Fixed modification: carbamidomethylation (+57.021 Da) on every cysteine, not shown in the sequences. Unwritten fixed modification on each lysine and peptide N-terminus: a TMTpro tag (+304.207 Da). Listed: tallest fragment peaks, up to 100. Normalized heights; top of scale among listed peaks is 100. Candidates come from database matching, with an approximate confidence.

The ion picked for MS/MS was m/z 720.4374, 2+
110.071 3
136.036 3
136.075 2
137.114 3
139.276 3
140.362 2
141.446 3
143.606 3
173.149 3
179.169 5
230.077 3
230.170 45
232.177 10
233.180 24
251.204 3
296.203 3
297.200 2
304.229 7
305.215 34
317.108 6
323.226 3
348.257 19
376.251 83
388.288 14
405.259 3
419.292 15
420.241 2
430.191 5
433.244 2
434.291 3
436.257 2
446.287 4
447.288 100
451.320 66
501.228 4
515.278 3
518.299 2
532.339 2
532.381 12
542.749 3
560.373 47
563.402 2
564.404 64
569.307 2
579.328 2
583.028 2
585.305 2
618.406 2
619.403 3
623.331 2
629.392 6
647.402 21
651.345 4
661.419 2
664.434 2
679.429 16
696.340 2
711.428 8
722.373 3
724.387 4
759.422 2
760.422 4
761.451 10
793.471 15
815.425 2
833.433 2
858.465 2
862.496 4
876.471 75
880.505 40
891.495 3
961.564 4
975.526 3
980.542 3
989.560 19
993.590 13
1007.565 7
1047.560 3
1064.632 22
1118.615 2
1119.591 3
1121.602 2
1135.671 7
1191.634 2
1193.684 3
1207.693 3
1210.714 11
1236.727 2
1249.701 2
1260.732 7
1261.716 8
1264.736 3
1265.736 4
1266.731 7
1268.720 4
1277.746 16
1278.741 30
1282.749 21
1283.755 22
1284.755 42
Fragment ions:
451.32 y(1)+
564.40 y(2)+
679.43 y(3)+
1064.63 y(7)+
376.25 b(1)+
532.34 b(3)+
761.45 b(5)+
876.47 b(6)+
989.56 b(7)+
434.29 y(1)-NH3+
661.42 y(3)-H2O+
891.50 y(5)-NH3+
858.47 b(6)-H2O+
348.26 a(1)+
961.56 a(7)+
711.43 precursor-H2O++
305.22 cleaved tag
ID: AGVTQDLK, probability 0.90
Modifications: only the fixed ones
Precursor mass error: -2.7 ppm
Observed mass: 1438.860 Da

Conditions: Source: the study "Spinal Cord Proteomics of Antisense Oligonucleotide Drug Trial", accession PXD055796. This one is from Homo sapiens. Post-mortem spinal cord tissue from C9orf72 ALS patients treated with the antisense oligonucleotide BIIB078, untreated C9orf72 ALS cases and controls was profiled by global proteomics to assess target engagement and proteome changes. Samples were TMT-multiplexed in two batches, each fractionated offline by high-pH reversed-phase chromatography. Sample details: run type: fraction series; material: spinal cord tissue; extract: high-pH reversed-phase peptide fraction; fraction: 87. The proteins underwent trypsin digestion. Setup: Orbitrap Astral, HCD.